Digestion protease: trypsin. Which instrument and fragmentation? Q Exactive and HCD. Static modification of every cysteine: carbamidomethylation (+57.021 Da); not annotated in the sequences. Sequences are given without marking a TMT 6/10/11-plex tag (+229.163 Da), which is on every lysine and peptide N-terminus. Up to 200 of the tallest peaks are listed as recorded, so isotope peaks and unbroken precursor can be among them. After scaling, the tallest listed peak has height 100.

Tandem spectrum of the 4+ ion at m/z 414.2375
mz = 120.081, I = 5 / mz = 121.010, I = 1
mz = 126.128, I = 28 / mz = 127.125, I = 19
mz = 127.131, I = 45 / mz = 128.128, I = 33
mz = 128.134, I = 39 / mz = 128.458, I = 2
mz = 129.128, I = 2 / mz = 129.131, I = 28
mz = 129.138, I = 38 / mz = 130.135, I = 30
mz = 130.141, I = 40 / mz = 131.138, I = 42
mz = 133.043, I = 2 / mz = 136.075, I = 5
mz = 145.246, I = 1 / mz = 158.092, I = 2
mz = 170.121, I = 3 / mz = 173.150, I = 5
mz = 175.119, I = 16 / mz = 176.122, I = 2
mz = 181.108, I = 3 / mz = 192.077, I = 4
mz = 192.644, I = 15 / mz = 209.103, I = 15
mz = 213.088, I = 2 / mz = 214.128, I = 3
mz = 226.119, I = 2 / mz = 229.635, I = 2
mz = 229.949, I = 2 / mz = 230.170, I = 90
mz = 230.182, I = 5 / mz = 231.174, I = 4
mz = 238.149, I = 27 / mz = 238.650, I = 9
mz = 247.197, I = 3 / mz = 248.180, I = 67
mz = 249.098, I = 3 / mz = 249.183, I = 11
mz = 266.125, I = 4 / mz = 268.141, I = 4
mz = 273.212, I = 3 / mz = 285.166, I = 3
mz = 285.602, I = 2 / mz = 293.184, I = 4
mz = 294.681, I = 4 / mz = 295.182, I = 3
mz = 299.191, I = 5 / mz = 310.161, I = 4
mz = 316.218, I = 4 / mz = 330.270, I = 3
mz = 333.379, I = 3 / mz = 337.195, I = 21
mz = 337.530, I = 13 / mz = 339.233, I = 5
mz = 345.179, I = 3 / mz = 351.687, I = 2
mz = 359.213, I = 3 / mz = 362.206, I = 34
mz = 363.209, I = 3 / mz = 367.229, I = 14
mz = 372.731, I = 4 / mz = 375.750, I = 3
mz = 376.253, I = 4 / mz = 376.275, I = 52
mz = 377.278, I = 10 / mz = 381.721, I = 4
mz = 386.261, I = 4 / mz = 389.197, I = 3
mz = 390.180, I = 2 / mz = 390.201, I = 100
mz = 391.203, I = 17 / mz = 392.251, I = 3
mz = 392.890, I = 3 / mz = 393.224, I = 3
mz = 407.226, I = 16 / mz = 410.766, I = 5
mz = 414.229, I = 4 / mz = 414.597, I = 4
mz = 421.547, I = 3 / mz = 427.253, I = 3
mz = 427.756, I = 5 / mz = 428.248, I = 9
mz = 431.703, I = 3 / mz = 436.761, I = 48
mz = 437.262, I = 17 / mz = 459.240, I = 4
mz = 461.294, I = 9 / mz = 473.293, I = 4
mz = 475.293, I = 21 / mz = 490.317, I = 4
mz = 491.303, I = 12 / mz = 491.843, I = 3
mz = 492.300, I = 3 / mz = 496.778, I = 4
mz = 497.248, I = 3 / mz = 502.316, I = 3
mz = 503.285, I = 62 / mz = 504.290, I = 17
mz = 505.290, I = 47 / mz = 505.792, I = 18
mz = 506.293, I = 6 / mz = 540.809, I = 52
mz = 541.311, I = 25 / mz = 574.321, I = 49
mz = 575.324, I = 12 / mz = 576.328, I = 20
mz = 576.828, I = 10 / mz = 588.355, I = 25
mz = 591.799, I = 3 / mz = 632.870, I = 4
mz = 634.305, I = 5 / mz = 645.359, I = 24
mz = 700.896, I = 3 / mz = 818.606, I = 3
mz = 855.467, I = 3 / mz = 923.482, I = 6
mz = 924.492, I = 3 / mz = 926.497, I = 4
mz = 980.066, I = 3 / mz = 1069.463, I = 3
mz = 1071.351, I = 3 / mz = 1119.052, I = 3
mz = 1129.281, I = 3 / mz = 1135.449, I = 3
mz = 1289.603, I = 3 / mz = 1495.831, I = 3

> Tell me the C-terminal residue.
K, that is, lysine.

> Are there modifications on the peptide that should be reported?
None.

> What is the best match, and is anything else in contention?
1. CIAAHQRPDK - 99%

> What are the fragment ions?
390.201 → b1
230.170 → cleaved tag
503.285 → b2
540.809 → y7^2+
376.275 → y1
574.321 → b3
436.761 → y5^2+
505.290 → y6^2+
127.131 → tag reporter
131.138 → tag reporter
130.141 → tag reporter
128.134 → tag reporter
129.138 → tag reporter
362.206 → a1
128.128 → tag reporter
130.135 → tag reporter
126.128 → tag reporter
129.131 → tag reporter
541.311 → y7^2+ M+1
588.355 → y3
645.359 → b4
337.195 → y6^3+
475.293 → a2
576.328 → y8^2+
127.125 → tag reporter
505.792 → y6^2+ M+1
504.290 → b2 M+1
437.262 → y5^2+ M+1
391.203 → b1 M+1
209.103 → internal AH
337.530 → y6^3+ M+1
491.303 → y2
575.324 → b3 M+1
377.278 → y1 M+1
576.828 → y8^2+ M+1
428.248 → y5-17^2+
506.293 → y6^2+ M+2
427.756 → y5-18^2+
231.174 → cleaved tag M+1
294.681 → y3^2+
632.870 → y9^2+
372.731 → y4^2+
496.778 → y6-17^2+
266.125 → internal HQ
473.293 → y2-18
285.166 → internal QR
181.108 → internal AH-28
363.209 → a1 M+1
393.224 → internal IAAH
295.182 → y3^2+ M+1
497.248 → internal QRPD
133.043 → imm(C(cam))
213.088 → internal PD
129.128 → tag reporter

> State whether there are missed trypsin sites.
No missed cleavages.